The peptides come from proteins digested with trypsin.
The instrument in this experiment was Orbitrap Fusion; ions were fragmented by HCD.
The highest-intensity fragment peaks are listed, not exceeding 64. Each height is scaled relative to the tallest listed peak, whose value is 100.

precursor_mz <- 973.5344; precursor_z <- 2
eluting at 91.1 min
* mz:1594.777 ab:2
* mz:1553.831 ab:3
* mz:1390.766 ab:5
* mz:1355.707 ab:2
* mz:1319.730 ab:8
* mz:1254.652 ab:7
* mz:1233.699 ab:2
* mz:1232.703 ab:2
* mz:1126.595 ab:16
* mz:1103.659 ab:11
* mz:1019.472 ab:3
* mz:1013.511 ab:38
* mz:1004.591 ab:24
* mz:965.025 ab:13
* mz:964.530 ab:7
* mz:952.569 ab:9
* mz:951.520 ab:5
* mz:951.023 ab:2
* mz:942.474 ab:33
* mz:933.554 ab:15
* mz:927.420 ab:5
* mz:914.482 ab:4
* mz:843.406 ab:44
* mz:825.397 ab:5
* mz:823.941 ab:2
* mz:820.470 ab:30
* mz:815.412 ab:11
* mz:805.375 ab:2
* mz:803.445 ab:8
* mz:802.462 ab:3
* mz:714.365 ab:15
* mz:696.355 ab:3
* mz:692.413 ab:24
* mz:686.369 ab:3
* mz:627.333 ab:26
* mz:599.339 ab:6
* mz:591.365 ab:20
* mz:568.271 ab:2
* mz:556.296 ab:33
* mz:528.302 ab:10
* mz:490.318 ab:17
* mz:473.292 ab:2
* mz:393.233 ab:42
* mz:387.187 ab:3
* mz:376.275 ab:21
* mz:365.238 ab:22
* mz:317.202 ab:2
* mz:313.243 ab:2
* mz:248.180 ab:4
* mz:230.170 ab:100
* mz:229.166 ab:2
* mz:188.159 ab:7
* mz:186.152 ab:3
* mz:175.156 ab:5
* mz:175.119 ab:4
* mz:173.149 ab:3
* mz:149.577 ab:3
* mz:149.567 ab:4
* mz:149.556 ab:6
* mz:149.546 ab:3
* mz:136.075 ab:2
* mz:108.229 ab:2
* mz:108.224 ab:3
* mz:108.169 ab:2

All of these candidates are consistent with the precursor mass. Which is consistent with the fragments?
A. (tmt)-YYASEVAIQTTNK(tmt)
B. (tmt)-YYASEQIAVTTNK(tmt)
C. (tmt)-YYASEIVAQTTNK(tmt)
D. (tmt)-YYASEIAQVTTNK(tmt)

Result: A, (tmt)-YYASEVAIQTTNK(tmt).

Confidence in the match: near certain
Marked peaks:
376.275 y1
490.318 y2
591.365 y3
692.413 y4
820.470 y5
933.554 y6
1004.591 y7
1103.659 y8
1232.703 y9
1319.730 y10
1390.766 y11
1553.831 y12
393.233 b1
556.296 b2
627.333 b3
714.365 b4
843.406 b5
942.474 b6
1013.511 b7
1126.595 b8
1254.652 b9
1355.707 b10
473.292 y2-17
802.462 y5-18
803.445 y5-17
696.355 b4-18
825.397 b5-18
365.238 a1
528.302 a2
599.339 a3
686.369 a4
815.412 a5
914.482 a6
964.530 prec-18(2+)
965.025 prec-17(2+)
387.187 ASEV internal
136.075 imm(Y)
230.170 intact tag
1233.699 y9 13C